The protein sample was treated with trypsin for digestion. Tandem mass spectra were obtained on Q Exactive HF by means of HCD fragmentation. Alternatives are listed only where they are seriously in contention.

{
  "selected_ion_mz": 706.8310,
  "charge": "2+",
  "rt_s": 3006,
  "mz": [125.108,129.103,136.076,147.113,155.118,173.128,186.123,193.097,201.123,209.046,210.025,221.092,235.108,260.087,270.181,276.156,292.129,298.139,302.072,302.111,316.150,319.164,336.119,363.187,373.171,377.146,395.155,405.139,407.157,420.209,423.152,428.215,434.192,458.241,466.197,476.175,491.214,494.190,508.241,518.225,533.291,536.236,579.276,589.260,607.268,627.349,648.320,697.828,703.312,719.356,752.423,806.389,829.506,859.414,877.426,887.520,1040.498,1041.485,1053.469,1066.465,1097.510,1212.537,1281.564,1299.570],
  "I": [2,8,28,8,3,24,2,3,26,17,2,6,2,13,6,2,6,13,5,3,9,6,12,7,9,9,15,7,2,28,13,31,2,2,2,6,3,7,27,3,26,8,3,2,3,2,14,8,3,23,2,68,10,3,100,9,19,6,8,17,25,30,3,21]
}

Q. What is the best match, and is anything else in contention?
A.
1. LSDGYASADIGSEK, very strong

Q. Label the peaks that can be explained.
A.
129.10  y1-H2O
136.08  imm Y
147.11  y1
173.13  a2
193.10  int(GY-CO)
201.12  b2
221.09  int(GY)
235.11  int(YA)
260.09  int(SDG)
276.16  y2
292.13  int(GYA)
298.14  b3-H2O
316.15  b3
336.12  int(DGY)
363.19  y3
373.17  b4
407.16  int(DGYA)
420.21  y4
423.15  int(SDGY)
508.24  a5
518.23  b5-H2O
533.29  y5
536.24  b5
579.28  a6
589.26  b6-H2O
607.27  b6
648.32  y6
697.83  parent-H2O 2+
719.36  y7
806.39  y8
859.41  y9-H2O
877.43  y9
1040.50  y10
1097.51  y11
1212.54  y12
1281.56  y13-H2O
1299.57  y13

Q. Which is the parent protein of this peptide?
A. UvrABC system protein A (uvrA, A0A3Q8C8Y0, Liquorilactobacillus hordei), residues 229 to 242.

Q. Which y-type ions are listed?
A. y1, y2, y3, y4, y5, y6, y7, y8, y9, y10, y11, y12 and y13.

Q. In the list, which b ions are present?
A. b2, b3, b4, b5 and b6.

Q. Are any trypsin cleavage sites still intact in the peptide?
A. Missed cleavages: none.